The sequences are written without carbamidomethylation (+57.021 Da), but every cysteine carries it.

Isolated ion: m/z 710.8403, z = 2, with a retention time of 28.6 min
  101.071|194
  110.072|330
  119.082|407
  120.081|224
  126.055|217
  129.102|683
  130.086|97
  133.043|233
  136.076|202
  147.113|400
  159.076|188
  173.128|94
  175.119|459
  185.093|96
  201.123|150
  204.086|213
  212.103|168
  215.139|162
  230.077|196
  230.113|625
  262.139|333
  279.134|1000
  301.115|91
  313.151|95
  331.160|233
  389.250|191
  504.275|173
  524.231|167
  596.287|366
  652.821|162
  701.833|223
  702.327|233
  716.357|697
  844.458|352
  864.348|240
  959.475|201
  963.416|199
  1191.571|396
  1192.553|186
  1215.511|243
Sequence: TQTMDKPDDLTR
How sure: 99%
Competing matches: none found
Monoisotopic mass: 1419.6664 Da
Mass error: -0.2 ppm
Matched intensity: 41%
Backbone bonds with an ion: 8 of 11
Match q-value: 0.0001
Order taken from the database: T1-Q2, P7-D8, L10-T11
Identified fragments: y1 175.119; y3 389.250; y4 504.275; y6 716.357; y7 844.458; y8 959.475; y10 1191.571; y10++ 596.287; b2 230.113; b3 331.160; b2-H2O 212.103; b3-H2O 313.151; parent-H2O++ 701.833; parent-NH3++ 702.327; Q immonium 101.071

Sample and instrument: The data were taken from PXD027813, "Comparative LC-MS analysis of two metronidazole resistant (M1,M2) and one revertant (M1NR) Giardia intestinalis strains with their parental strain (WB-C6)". Derived from Giardia lamblia ATCC 50803. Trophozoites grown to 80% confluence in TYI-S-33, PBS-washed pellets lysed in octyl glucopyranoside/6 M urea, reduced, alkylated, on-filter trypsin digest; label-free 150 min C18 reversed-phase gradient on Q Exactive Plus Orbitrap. Sample details: material: trophozoite cells; medium: TYI-S-33; strain: WB-C6; genotype: parental, metronidazole sensitive. enzyme=trypsin. MS/MS on Q Exactive Plus, fragmentation by HCD.